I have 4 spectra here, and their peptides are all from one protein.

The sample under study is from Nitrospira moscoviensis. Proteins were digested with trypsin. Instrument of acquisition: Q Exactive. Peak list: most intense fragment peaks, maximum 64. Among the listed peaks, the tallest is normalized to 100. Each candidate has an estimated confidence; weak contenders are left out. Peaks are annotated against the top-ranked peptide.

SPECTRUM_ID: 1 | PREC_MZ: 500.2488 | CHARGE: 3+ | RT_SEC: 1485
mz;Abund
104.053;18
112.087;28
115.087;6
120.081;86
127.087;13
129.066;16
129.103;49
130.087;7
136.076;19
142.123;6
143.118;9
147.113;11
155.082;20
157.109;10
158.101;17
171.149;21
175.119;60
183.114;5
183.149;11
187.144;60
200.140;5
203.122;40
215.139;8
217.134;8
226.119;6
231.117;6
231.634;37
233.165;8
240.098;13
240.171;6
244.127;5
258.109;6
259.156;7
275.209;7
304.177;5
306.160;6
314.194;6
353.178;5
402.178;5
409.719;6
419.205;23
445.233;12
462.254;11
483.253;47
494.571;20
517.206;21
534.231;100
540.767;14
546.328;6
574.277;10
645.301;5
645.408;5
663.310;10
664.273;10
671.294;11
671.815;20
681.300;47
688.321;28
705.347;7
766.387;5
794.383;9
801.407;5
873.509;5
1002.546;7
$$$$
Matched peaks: 175.119 y1 +R; 231.634 y3++ +MR; 705.347 y5 +NE; 353.178 y5++; 409.719 y6++ +L; 483.253 y7++ +F; 540.767 y8++ +D; 671.815 y10++ +FD; 304.177 b2 +RF; 419.205 b3 +D; 534.231 b4 +D; 681.300 b5 +F; 794.383 b6 +L; 157.109 y1-H2O; 314.194 y2-NH3; 445.233 y3-NH3; 574.277 y4-NH3; 688.321 y5-NH3; 801.407 y6-NH3; 402.178 b3-NH3; 517.206 b4-NH3; 664.273 b5-NH3; 766.387 a6; 494.571 p-NH3+++; 104.053 Imm-M; 112.087 Imm-R-NH3; 120.081 Imm-F
Candidate: RFDDFLNEMRR, probability 0.99

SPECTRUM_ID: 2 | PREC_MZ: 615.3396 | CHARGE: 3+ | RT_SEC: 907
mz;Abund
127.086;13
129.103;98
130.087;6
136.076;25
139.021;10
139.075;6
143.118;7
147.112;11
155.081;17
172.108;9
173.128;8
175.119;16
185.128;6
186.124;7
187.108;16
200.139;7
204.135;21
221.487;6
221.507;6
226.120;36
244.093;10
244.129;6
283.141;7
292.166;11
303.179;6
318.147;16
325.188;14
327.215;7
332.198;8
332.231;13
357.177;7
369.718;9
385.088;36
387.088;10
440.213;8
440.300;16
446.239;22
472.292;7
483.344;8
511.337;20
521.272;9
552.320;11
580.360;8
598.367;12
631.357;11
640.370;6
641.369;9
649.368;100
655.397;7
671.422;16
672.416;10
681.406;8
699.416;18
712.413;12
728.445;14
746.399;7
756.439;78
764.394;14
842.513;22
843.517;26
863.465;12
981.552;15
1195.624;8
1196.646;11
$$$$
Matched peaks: 147.112 y1 +K; 204.135 y2 +G; 332.231 y3 +K; 552.320 y5 +GY; 649.368 y6 +P; 325.188 y6++; 764.394 y7 +D; 863.465 y8 +V; 327.215 b3 +RGL; 440.300 b4 +I; 511.337 b5 +A; 598.367 b6 +S; 699.416 b7 +T; 756.439 b8 +G; 981.552 b10 +PQ; 129.103 y1-H2O; 130.087 y1-NH3; 186.124 y2-H2O; 187.108 y2-NH3; 580.360 b6-H2O; 681.406 b7-H2O; 369.718 b8-H2O++; 483.344 a5; 671.422 a7; 728.445 a8; 127.086 internal-GP-CO; 155.081 internal-GP; 185.128 internal-IA; 226.120 internal-PQ; 283.141 internal-GPQ; 292.166 internal-YK; 318.147 internal-PGY; 440.213 internal-PQVD; 446.239 internal-PGYK; 136.076 Imm-Y
Candidate: RGLIASTGPQVDPGYKGK, probability 0.99

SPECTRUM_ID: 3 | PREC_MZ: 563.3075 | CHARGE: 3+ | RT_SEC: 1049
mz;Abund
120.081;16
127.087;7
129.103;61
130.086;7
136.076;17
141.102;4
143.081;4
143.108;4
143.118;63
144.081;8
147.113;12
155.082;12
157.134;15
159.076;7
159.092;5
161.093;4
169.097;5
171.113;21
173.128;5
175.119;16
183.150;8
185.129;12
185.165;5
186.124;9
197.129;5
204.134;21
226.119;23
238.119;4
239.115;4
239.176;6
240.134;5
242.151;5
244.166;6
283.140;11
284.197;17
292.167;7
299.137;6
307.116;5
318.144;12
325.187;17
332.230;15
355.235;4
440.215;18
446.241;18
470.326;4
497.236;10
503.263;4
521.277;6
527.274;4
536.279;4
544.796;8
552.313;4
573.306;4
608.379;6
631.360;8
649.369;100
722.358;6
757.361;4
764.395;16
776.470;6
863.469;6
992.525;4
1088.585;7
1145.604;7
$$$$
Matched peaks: 147.113 y1 +K; 204.134 y2 +G; 332.230 y3 +K; 552.313 y5 +GY; 649.369 y6 +P; 325.187 y6++; 764.395 y7 +D; 863.469 y8 +V; 1088.585 y10 +PQ; 544.796 y10++; 1145.604 y11 +G; 573.306 y11++; 171.113 b2 +GL; 284.197 b3 +I; 355.235 b4 +A; 129.103 y1-H2O; 130.086 y1-NH3; 186.124 y2-H2O; 536.279 y10-NH3++; 143.118 a2; 127.087 internal-GP-CO; 155.082 internal-GP; 157.134 internal-IA-CO; 159.076 internal-AS; 185.129 internal-IA; 226.119 internal-PQ; 283.140 internal-GPQ; 292.167 internal-YK; 318.144 internal-PGY; 440.215 internal-PQVD; 446.241 internal-PGYK; 503.263 internal-PGYKG; 136.076 Imm-Y
Candidate: GLIASTGPQVDPGYKGK, probability 0.99

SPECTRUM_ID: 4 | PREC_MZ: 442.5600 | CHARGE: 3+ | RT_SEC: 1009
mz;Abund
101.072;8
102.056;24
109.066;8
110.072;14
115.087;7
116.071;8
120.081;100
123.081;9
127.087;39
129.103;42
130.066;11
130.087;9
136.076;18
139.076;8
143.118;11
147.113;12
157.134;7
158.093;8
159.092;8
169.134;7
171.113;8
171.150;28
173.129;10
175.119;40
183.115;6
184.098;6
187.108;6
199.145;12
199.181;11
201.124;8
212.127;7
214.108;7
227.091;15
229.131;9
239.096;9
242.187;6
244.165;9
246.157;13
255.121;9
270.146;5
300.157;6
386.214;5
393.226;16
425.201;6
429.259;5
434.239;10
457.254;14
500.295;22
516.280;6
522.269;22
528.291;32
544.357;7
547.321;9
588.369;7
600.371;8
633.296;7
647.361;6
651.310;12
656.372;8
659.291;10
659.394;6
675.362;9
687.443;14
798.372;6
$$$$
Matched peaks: 175.119 y1 +R; 246.157 y2 +A; 393.226 y3 +F; 522.269 y4 +E; 651.310 y5 +E; 798.372 y6 +F; 386.214 b3 +RQT; 457.254 b4 +A; 229.131 b4++; 528.291 b5 +A; 675.362 b6 +F; 158.093 y1-NH3; 633.296 y5-H2O; 429.259 a4; 500.295 a5; 647.361 a6; 101.072 Imm-Q; 102.056 Imm-E; 120.081 Imm-F
Candidate: RQTAAFEEFAR, probability 0.99

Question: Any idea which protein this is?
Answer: Putative dCTP deaminase (NITMOv2_3786, A0A0K2GHR9).

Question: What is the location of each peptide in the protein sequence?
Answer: RGLIASTGPQVDPGYKGK (96-113), GLIASTGPQVDPGYKGK (97-113), RFDDFLNEMRR (199-209), RQTAAFEEFAR (209-219).

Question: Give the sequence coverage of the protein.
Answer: Out of 304 residues, 39; that is 13%.